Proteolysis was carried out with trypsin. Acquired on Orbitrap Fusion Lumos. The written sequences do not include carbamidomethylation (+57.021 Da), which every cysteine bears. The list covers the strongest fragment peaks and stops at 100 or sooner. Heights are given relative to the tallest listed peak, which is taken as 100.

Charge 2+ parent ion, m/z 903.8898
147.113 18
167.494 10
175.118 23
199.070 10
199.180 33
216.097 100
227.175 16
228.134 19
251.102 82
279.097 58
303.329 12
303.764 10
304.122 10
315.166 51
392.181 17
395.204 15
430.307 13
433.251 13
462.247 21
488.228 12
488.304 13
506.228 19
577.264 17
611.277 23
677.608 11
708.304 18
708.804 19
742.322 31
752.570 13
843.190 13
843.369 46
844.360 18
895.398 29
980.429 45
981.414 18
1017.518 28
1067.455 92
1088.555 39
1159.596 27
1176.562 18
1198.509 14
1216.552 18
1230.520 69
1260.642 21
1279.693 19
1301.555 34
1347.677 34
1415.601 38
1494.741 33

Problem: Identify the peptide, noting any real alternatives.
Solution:
1. DYINAYSHTMSEYGR - 0.99

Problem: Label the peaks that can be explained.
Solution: y(1) 175.118; internal IN 228.134; a(2) 251.102; b(2) 279.097; b(3) 392.181; y(3) 395.204; b(4) 506.228; b(5) 577.264; y(5) 611.277; y(12)++ 708.304; y(12)++ iso1 708.804; y(6) 742.322; y(7) 843.369; y(8) 980.429; y(9) 1067.455; y(10) 1230.520; y(11) 1301.555; y(12) 1415.601

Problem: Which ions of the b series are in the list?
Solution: b2, b3, b4 and b5.

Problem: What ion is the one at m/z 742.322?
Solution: Ion: y(6). m/z: 742.322. Corresponds to the last 6 residues (MSEYGR), charge 1+.

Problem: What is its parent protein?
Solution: Syntaxin-18 (STX18, Q9P2W9), residues 73 to 87.

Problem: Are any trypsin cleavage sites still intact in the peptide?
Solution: It has none.